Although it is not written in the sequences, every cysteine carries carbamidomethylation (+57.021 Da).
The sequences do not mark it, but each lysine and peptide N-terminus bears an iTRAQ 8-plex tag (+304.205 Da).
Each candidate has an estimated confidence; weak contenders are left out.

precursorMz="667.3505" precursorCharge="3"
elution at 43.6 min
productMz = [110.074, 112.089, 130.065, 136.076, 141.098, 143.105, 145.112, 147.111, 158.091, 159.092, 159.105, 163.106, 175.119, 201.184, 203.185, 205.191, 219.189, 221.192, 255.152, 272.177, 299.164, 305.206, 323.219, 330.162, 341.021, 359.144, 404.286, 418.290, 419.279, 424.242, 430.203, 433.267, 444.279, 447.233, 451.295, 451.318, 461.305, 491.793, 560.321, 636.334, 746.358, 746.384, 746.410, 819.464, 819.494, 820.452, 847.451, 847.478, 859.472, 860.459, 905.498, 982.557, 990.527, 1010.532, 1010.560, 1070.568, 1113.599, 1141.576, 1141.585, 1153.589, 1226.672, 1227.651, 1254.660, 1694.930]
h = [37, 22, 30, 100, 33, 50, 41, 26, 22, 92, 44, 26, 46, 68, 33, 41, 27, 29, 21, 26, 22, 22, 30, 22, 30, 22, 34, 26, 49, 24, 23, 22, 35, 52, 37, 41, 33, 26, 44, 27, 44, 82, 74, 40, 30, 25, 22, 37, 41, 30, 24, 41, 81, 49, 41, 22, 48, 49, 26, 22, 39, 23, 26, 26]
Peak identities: y1 +R at 175.119; y4 +NAS at 447.233; y5 +L at 560.321; y6 +W at 746.384; y7 +L at 859.472; y8 +M at 990.527; y9 +Y at 1153.589; b1 +R at 461.305; b5 at 847.478; b5++ at 424.242; b6 +Y at 1010.532; b7 +M at 1141.576; b8 +L at 1254.660; y1-NH3 at 158.091; y4-NH3 at 430.203; a8 at 1226.672; Y immonium at 136.076; W immonium at 159.092
Assignment: RPMSAYMLWLNASR - 0.99
Modifications: only the fixed ones
Chemical formula: C82[13C]7H142N25[15N]O22S2
Explained intensity: 36%
Bond coverage: 8 of 13
Protein match: FACT complex subunit SSRP1 (TNKS1BP1, A0ABI7YJM3)
Neutral mass: 1999.030 Da
Residues the ladder does not order: P2-A5, N11-S13

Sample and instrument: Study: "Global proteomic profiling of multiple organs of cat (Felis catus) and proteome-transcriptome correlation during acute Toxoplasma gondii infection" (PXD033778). The sample originates from Felis catus. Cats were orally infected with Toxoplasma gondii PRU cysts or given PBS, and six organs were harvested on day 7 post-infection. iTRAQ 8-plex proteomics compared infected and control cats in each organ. Sample conditions: time: 7 days post-infection. Digested with trypsin. Data were collected on TripleTOF 5600.